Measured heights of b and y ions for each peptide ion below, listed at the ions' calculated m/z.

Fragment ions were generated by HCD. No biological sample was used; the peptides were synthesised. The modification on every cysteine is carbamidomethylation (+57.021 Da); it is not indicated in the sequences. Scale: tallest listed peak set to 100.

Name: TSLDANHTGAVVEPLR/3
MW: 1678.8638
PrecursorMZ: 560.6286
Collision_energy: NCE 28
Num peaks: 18
175.12 12 y_1
189.09 33 b_2
307.19 4 y_5²⁺
385.26 25 y_3
484.73 7 b_10²⁺
514.30 24 y_4
534.26 10 b_11²⁺
539.80 8 y_10²⁺
596.83 9 y_11²⁺
613.37 28 y_5
632.34 22 y_12²⁺
648.31 5 b_13²⁺
689.86 70 y_13²⁺
746.40 100 y_14²⁺
789.92 31 y_15²⁺
840.49 13 y_8
968.44 9 b_10
1067.51 7 b_11

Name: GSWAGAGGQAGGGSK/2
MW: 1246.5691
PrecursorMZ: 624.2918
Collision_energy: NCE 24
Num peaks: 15
147.11 4 y_1
331.14 32 b_3
348.19 4 y_4
402.18 22 b_4
405.21 8 y_5
459.20 8 b_5
476.25 7 y_6
530.24 12 b_6
552.27 20 y_13²⁺
595.78 10 y_14²⁺
661.33 12 y_8
718.35 62 y_9
789.38 22 y_10
846.41 100 y_11
917.44 32 y_12

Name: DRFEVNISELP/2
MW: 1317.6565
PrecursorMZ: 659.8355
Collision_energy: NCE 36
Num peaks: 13
116.07 100 y_1
229.15 24 y_2
272.14 4 b_2
324.16 3 b_5²⁺
381.18 7 b_6²⁺
437.72 3 b_7²⁺
548.25 17 b_4
647.31 19 b_5
761.36 63 b_6
874.44 16 b_7
961.47 11 b_8
1090.52 97 b_9
1203.60 9 b_10